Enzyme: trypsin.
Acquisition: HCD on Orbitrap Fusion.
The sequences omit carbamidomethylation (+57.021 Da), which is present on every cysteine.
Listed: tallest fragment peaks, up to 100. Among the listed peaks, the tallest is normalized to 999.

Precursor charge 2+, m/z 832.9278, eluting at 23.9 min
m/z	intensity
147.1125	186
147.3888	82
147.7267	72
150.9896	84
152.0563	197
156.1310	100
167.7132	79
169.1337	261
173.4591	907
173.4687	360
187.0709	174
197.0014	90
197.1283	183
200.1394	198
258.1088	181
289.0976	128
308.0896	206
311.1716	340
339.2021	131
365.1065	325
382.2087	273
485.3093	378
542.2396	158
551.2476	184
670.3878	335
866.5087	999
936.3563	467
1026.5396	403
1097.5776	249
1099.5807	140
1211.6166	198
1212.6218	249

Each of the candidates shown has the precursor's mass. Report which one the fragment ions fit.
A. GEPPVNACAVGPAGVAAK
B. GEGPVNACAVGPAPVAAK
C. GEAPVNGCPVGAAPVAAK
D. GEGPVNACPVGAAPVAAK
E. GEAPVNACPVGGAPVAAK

E, peptide GEAPVNACPVGGAPVAAK.

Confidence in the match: near certain
What each peak is: y1+ (147.1125), b2+ (187.0709), y2-H2O+ (200.1394), b3+ (258.1088), internal PVN (311.1716), internal APVA (339.2021), internal APVN (382.2087), y5+ (485.3093), internal PVNAC (542.2396), b6-NH3+ (551.2476), y8+ (670.3878), y10+ (866.5087), y11+ (1026.5396), y12+ (1097.5776), y13+ (1211.6166), y13+ isotope (1212.6218)